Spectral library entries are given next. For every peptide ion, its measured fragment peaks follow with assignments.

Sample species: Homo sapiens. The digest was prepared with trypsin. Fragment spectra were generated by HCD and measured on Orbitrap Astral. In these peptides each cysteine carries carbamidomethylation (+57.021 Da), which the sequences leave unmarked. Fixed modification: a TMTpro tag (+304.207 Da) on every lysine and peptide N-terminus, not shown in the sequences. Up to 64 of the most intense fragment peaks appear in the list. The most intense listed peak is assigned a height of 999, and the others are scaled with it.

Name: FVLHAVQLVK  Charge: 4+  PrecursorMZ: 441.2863
#1 451.3192 999 y1
#2 436.7690 619 b5++
#3 401.2494 397 b4++
#4 550.3314 324 b7++
#5 110.0708 223 Imm-H
#6 664.4335 220 b3
#7 486.3031 216 b6++
#8 536.3361 198
#9 494.8177 139
#10 550.3859 117 y2
#11 606.8760 110 b8++
#12 881.4552 89
#13 1352.0688 89
#14 865.6088 87
#15 872.9747 75
#16 438.2821 73
#17 927.2936 69
#18 1033.2118 63
#19 866.7850 54
#20 472.3023 53
#21 967.5303 51
#22 1025.4962 51
#23 935.2930 47
#24 551.3505 42 b2
#25 881.9863 38
#26 452.2829 36 b1
#27 1005.8362 36
#28 850.2042 34
#29 645.6749 31
#30 486.6832 31
#31 379.7559 31
#32 230.1702 28
#33 495.8127 28
#34 558.6490 28
#35 325.1981 27
#36 872.5401 27
#37 322.1870 26 internal-LHA
#38 427.7670 25 b5-H2O++
#39 514.3337 25
#40 171.1120 24 internal-AV
#41 881.8293 23
#42 640.8448 23
#43 367.2238 23
#44 309.1278 23
#45 450.3158 22
#46 540.7708 22
#47 668.1786 21
#48 802.4998 21
#49 919.9742 20
#50 890.3881 20
#51 477.3031 20
#52 567.6713 20
#53 685.4039 19
#54 1014.6279 19
#55 629.3983 19
#56 489.1858 19
#57 115.0859 18
#58 810.4700 18
#59 503.8133 18
#60 403.9654 18
#61 939.5189 18
#62 400.9423 17
#63 665.8425 17
#64 584.8681 16
Estimated confidence: 0.99

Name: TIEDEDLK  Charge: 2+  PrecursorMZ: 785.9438
#1 1007.4850 999 b6
#2 406.2635 718 b1
#3 564.4036 678 y2
#4 519.3422 509 b2
#5 451.3172 463 y1
#6 763.4146 457 b4
#7 1415.7653 407
#8 1409.7572 398
#9 230.1707 391
#10 1120.5627 361 b7
#11 808.4713 354 y4
#12 648.3876 342 b3
#13 1413.7781 325
#14 782.7179 322
#15 679.4324 290 y3
#16 1414.7551 289
#17 305.2138 277 whole tag
#18 1411.7283 242
#19 1266.6721 239
#20 967.4528 228
#21 691.8841 227
#22 444.7432 216
#23 892.4713 199 b5
#24 1072.8267 164
#25 1052.5425 162 y6
#26 233.1800 152
#27 388.2896 137
#28 1194.3875 137
#29 968.2047 129
#30 1397.7577 128
#31 1018.0154 126
#32 888.9485 126
#33 764.7046 126
#34 558.3058 125
#35 232.1775 118
#36 1009.2408 117
#37 362.2368 114
#38 626.3376 113
#39 601.3527 111
#40 1413.6921 111
#41 1391.7462 109
#42 1186.6005 101
#43 969.9719 98
#44 1409.6764 95
#45 1005.0480 93
#46 1151.6011 93
#47 388.2498 90
#48 215.1388 88
#49 740.4294 88
#50 1245.1357 87
#51 1165.6218 87 y7
#52 673.3414 87
#53 828.9835 86
#54 615.3503 86
#55 1105.5066 85
#56 244.1266 84
#57 951.5015 84
#58 964.0908 83
#59 602.1719 81
#60 691.4308 80
#61 248.1951 80
#62 618.7830 79
#63 1088.5350 79
#64 847.3415 79
Estimated confidence: 0.99